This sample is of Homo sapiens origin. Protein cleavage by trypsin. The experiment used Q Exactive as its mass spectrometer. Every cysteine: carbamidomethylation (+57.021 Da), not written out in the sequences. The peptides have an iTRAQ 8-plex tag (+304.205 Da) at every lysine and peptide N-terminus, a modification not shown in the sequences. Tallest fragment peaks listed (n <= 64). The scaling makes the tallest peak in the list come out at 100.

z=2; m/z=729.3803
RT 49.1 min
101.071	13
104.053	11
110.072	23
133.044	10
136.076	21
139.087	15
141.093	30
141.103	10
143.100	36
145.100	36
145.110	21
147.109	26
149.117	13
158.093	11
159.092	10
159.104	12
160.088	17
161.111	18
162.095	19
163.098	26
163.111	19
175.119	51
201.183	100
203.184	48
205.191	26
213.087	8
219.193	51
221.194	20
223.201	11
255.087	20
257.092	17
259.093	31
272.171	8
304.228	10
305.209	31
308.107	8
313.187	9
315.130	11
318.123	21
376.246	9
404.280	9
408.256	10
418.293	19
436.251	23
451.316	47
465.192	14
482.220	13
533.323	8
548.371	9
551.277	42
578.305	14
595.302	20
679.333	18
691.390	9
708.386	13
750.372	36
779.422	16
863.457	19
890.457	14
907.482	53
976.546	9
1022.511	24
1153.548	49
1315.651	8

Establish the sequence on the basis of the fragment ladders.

Precursor m/z 729.3803 at 2+ works out to 1456.746 Da neutral mass.

The y series goes from the C-terminus, and its starting value is water plus a proton (19.018):
y1 175.119: +156.101 = R
y3 482.220: +307.101 = a mass that would fit C(+57.02) + F
y4 595.302: +113.082 = L/I
y5 708.386: +113.084 = L/I
y6 779.422: +71.036 = A
y7 907.482: +128.060 = Q
y8 1022.511: +115.029 = D
How far from the last y ion to MH+? 435.24 = M with the terminal +304.21

b ions in order from the N-terminus, measured from a proton (1.007):
b1 436.251: +435.244 = M with the terminal +304.21
b2 551.277: +115.026 = D
b3 679.333: +128.056 = Q
b4 750.372: +71.039 = A
b5 863.457: +113.085 = L/I
b6 976.546: +113.089 = L/I
Spacing between the final b ion and MH+ minus water: 463.20 = a gap that this step does not resolve

From these steps alone: MDQALL{307.101}R. Mass does not tell L from I, so L stands for either.

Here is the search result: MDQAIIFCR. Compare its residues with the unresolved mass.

307.101 = FC[Carbamidomethyl] (calculated 307.099)
The peptide's calculated mass is 1456.747 Da.

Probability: 99%
Fragment ions:
y7 907.482
y1 175.119
b2 551.277
b4 750.372
y8 1022.511
b1 436.251
y2-NH3 318.123
y4 595.302
b5 863.457
b3 679.333
y6 779.422
y3-NH3 465.192
y7-NH3 890.457
imm Q 101.071
y5 708.386
y3 482.220
y1-NH3 158.093
imm M 104.053
int. DQA 315.130
a1 408.256
imm C(cam) 133.044
int. QAI 313.187
b6 976.546